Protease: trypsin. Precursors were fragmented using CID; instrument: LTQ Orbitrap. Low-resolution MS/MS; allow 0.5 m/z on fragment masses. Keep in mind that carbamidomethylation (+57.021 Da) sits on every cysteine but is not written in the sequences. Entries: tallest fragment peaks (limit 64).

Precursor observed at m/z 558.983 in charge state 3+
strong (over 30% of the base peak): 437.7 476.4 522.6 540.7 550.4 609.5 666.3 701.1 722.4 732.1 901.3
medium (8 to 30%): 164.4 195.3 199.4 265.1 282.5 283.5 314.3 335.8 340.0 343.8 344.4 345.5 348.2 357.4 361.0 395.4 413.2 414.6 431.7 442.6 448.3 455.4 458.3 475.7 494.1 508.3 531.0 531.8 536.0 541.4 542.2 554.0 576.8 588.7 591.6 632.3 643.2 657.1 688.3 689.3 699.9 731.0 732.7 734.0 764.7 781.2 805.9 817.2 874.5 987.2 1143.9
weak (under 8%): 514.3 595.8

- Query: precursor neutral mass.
  1673.927 Da; that is (m/z − 1.00728) times 3.

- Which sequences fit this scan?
  IVNIHPSLLPDFPGR (90%)

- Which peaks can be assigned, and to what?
  * 476.4 = y4
* 688.3 = y6
* 732.1 = y13^2+
* 874.5 = b8
* 437.7 = b8^2+
* 722.4 = b13^2+
* 609.5 = y11-18^2+
* 195.3 = b2-18
* 591.6 = b11-18^2+ or y5

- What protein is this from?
  Phosphoribosylglycinamide formyltransferase (purN, A0A2T5IIH3), residues 104 to 118.

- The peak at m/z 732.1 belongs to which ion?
  The ion at m/z 732.1 is y13^2+, corresponding to the last 13 residues (NIHPSLLPDFPGR), charge 2+.